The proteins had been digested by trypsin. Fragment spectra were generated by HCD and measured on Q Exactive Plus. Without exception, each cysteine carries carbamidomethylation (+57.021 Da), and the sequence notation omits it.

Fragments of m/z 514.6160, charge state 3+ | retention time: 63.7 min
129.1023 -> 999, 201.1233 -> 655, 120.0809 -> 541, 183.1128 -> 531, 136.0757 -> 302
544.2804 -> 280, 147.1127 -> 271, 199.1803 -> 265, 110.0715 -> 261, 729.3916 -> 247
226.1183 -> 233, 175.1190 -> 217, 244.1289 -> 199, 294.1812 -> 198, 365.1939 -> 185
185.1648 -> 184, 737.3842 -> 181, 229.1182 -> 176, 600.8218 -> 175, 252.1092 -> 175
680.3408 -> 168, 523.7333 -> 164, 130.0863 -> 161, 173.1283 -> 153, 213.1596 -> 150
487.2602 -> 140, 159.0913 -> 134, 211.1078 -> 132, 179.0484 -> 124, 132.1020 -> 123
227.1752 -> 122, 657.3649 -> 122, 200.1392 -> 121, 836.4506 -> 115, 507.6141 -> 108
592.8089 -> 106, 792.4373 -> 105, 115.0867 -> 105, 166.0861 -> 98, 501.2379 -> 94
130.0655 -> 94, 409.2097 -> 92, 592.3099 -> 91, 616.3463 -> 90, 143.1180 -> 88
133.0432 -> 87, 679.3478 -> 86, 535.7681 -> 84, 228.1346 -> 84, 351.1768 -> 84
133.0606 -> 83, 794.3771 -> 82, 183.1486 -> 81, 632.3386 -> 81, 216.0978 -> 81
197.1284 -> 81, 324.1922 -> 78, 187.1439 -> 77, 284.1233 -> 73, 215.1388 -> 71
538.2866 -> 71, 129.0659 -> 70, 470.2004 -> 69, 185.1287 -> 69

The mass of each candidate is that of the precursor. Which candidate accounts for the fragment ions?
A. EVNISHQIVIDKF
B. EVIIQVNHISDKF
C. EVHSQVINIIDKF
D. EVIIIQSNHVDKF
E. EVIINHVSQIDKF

Answer: E
Ion types: b and y; matched: 6 for A, 7 for B, 6 for C, 7 for D and 10 for E.

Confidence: high, 99%
Explained peaks:
166.0861 → y1
294.1812 → y2
409.2097 → y3
737.3842 → y6
836.4506 → y7
487.2602 → y8^2+
544.2804 → y9^2+
600.8218 → y10^2+
657.3649 → y11^2+
229.1182 → b2
632.3386 → y5-H2O
535.7681 → y9-NH3^2+
592.3099 → y10-NH3^2+
211.1078 → b2-H2O
324.1922 → b3-H2O
201.1233 → a2
351.1768 → int NHV
365.1939 → int INH
110.0715 → imm(H)
120.0809 → imm(F)
592.8089 → y10-NH3^2+ M+1